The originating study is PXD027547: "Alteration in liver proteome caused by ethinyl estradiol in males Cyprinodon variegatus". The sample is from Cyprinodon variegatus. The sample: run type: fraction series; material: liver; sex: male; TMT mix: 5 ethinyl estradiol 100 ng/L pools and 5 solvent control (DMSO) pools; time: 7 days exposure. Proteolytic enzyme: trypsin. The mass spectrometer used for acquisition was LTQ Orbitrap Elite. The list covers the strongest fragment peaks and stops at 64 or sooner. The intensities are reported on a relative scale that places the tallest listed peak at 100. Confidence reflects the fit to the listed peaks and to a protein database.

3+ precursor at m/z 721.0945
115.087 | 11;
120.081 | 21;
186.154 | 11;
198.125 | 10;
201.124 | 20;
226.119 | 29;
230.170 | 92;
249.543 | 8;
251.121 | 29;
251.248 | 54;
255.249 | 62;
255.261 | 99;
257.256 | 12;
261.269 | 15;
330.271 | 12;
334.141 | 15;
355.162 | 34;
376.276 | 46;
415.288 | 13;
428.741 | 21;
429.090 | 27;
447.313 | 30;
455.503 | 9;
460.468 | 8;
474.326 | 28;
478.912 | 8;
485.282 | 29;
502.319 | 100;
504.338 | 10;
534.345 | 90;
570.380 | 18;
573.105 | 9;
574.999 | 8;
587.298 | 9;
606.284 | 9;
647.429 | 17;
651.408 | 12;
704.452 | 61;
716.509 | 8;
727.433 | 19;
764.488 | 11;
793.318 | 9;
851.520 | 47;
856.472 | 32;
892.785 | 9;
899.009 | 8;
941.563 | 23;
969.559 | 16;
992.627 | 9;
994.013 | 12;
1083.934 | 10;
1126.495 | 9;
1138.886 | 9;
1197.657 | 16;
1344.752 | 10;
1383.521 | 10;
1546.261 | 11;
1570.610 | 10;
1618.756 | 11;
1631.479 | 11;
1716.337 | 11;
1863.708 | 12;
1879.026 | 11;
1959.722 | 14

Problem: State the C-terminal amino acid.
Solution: K, lysine.

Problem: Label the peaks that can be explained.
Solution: 120.081 [imm(F)]; 230.170 [whole tag]; 355.162 [internal-PQE]; 376.276 [y1]; 428.741 [b6 2+]; 447.313 [y2]; 474.326 [a3]; 485.282 [b7 2+]; 502.319 [b3]; 534.345 [y3]; 647.429 [y4]; 704.452 [y5]; 727.433 [b5]; 851.520 [y6]; 856.472 [b6]; 941.563 [a7]; 969.559 [b7]

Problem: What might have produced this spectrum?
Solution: SGK(+229.16)PQELLDIFGISAK(+229.16) [firm]

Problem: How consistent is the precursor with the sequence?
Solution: Referenced to the computed m/z of 721.0926, the error is +2.6 ppm.

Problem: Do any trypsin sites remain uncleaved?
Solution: No.